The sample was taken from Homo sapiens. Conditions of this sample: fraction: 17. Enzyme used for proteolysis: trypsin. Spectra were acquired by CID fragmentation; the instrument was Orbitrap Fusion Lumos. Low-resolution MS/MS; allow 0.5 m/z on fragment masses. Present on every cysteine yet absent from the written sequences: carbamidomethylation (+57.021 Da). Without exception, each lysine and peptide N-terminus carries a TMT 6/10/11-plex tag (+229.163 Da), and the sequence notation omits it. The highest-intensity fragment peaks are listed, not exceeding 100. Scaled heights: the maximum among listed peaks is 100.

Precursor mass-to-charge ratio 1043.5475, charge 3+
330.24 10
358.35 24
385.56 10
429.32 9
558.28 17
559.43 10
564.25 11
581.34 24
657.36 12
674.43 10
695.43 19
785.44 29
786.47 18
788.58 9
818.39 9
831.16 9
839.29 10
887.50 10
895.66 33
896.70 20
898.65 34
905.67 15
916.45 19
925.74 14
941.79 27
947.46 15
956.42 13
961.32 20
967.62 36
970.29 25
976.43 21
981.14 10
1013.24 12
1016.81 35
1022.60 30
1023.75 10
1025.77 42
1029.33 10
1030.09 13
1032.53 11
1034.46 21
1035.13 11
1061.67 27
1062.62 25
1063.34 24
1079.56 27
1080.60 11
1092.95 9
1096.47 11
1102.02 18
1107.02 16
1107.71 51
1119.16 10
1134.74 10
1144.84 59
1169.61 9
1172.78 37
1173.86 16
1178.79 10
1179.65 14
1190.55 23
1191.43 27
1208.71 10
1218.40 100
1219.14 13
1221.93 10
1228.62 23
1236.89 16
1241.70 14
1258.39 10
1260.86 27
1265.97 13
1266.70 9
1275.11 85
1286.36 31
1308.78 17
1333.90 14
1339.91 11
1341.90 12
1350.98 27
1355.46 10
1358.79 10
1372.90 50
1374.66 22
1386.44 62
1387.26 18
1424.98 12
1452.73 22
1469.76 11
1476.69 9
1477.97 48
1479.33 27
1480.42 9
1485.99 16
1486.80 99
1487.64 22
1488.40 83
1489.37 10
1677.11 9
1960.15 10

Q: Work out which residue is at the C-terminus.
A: Arginine, i.e. R.

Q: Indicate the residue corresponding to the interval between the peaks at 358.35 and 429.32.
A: The gap amounts to 70.97; the matching residue is alanine (A) at residue mass 71.04.

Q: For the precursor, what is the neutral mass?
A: Mass (neutral) 3127.621 Da, computed as (m/z − 1.00728) × 3.

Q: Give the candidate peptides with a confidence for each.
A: QAEVQMYVCNKEEYGFLPVPLR (prob. 0.99)

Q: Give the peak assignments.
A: [(1218.40, "b16++"), (1275.11, "b17++"), (1386.44, "y21++"), (1144.84, "b15++"), (1372.90, "b19++"), (1477.97, "b21++"), (1025.77, "y15++"), (1172.78, "y17++"), (1016.81, "y15-H2O++"), (898.65, "y8"), (1286.36, "y19++"), (785.44, "b5"), (1350.98, "y20++"), (1061.67, "y9"), (1079.56, "b7"), (970.29, "b12++"), (581.34, "y5"), (358.35, "b1"), (1190.55, "y10"), (1452.73, "b10"), (976.43, "y14++"), (1034.46, "b13++"), (916.45, "b6"), (786.47, "b5 13C"), (558.28, "b3"), (1107.02, "y16++ or b14-H2O++"), (1236.89, "y18++"), (905.67, "b11++"), (657.36, "b4"), (1080.60, "b7 13C"), (330.24, "a1"), (839.29, "y12++"), (1178.79, "b8"), (1677.11, "y12"), (429.32, "b2")]

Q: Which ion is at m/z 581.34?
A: The peak at m/z 581.34 is y5: the last 5 residues (PVPLR), charge 1+.

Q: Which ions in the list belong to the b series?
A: b1, b2, b3, b4, b5, b6, b7, b8, b10, b11, b12, b13, b15, b16, b17, b19 and b21.

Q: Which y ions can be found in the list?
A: y5, y8, y9, y10, y12, y14, y15, y17, y18, y19, y20 and y21.